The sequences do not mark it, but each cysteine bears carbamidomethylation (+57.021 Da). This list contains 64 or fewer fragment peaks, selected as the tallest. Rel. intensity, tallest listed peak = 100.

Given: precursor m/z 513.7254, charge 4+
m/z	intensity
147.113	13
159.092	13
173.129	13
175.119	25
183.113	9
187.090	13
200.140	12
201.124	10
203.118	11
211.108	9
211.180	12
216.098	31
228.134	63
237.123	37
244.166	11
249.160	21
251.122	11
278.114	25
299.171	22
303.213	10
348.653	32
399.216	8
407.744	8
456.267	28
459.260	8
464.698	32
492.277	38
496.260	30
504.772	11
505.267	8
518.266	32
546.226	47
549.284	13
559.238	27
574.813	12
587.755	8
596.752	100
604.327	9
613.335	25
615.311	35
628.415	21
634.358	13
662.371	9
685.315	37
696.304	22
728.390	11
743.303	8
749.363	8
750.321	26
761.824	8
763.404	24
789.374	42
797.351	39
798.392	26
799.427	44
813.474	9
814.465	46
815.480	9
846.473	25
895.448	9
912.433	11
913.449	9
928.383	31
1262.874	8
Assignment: SQWEETVTYMTHCHSR
Estimated confidence: 99%
Alternatives: none
Elemental formula: C86H126N26O29S2; Calculated mass: 2050.8625 Da; Precursor mass error: +4.8 ppm; Taxon: Mus musculus
Annotated peaks:
- 175.119: y1
- 399.216: y3
- 559.238: y4
- 696.304: y5
- 348.653: y5^2+
- 797.351: y6
- 928.383: y7
- 464.698: y7^2+
- 546.226: y8^2+
- 596.752: y9^2+
- 216.098: b2
- 587.755: y9-18^2+
- 743.303: b6-18
- 159.092: Imm-W

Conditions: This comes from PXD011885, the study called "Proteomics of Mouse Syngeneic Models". Taxon: Mus musculus. The sample: strain: CT26; tumor type: colorectal cancer; extract: membrane-enriched fraction. The protease here was trypsin. The spectra come from Q Exactive, and fragmentation was by HCD.